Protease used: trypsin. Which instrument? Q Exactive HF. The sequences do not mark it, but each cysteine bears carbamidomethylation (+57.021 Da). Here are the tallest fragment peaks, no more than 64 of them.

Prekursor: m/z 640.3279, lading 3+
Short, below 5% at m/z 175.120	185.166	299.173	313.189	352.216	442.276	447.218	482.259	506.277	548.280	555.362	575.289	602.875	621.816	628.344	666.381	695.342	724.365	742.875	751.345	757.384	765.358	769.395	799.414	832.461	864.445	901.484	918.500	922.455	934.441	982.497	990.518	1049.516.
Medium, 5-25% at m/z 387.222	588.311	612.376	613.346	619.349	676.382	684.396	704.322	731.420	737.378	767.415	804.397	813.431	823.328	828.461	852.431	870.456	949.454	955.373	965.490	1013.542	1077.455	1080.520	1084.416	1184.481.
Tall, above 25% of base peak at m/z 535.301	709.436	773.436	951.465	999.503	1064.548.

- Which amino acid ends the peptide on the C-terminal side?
  Arginine [R].

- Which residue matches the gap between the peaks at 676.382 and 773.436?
  Difference 97.054, in line with proline (P) (residue mass 97.053).

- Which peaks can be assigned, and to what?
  {"y1": 175.120, "y7++": 387.222, "y4-CH4SO": 442.276, "b4-H2O": 482.259, "y4": 506.277, "y5-CH4SO": 555.362, "b6-H2O": 666.381, "y6": 676.382, "b6": 684.396, "y7-CH4SO": 709.436, "y7": 773.436, "b7": 813.431, "b8": 870.456, "b9": 999.503, "y9": 1049.516}

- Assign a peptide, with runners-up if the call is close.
  KEIELAEGEM(ox)PGLM(ox)ALR, probability 99%

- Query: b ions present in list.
  b6, b7, b8 and b9.

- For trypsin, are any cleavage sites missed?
  No cut occurred after K1, so the count is 1.

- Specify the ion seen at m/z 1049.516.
  The identity of the m/z 1049.516 peak is y9: the last 9 residues (EMPGLMALR), charge 1+.